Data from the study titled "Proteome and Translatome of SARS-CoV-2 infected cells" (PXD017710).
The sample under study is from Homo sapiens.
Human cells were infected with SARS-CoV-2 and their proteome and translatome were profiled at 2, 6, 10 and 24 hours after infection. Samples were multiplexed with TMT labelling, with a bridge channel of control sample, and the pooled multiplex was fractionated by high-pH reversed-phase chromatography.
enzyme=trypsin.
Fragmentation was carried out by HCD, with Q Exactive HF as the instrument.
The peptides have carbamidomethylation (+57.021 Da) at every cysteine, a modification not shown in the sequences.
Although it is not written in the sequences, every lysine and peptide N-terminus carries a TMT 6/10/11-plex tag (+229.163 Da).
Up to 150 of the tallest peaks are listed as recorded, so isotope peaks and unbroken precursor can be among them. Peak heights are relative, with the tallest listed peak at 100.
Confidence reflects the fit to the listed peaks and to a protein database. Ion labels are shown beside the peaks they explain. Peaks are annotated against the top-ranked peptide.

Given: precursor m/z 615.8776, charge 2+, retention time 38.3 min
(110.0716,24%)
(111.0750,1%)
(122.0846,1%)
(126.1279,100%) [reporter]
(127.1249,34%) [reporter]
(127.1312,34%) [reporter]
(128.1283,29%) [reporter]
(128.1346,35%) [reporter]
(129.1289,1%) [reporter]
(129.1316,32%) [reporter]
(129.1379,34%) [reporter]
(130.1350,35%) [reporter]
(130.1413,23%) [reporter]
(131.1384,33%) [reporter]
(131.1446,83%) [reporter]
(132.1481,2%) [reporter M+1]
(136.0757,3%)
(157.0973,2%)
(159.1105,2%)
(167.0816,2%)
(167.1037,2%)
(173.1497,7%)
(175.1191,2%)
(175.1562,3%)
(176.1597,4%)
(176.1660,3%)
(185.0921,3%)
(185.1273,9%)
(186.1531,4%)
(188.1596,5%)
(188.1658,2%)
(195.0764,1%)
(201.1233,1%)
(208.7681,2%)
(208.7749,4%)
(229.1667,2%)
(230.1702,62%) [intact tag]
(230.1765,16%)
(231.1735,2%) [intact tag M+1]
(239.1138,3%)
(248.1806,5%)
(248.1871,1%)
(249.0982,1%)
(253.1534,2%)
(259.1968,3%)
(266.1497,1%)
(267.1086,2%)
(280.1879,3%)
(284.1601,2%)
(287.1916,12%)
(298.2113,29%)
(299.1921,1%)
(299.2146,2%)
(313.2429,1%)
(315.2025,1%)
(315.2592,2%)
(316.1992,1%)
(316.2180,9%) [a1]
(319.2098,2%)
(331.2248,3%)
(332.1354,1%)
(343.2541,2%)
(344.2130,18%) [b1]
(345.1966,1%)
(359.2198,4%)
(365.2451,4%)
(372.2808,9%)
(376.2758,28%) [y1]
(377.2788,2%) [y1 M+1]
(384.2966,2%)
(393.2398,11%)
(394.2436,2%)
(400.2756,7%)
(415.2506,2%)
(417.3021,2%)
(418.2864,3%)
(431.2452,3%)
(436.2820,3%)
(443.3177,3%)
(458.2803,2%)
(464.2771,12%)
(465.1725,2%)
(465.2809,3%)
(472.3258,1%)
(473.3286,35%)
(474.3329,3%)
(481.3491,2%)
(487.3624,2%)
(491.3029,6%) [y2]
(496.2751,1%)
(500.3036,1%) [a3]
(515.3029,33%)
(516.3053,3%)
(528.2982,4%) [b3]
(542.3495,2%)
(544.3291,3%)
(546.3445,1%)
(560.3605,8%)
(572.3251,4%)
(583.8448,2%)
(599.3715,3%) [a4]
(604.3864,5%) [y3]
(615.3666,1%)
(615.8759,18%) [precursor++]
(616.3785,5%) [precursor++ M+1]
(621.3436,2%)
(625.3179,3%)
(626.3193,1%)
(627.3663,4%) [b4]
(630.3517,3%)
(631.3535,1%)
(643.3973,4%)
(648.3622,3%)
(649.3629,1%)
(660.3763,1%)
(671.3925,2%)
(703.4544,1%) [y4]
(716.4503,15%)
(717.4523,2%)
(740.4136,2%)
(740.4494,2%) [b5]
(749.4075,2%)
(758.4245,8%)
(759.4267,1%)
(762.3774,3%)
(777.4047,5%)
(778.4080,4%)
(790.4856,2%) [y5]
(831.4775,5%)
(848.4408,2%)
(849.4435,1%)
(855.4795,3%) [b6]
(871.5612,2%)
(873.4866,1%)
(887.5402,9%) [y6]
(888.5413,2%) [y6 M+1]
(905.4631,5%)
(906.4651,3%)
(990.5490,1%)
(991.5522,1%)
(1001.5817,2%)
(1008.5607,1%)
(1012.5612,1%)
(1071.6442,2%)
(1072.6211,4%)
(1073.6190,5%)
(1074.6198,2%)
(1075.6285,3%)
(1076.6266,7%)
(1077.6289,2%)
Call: NPSVIDK
Match probability: 0.80
Neutral mass: 1229.741 Da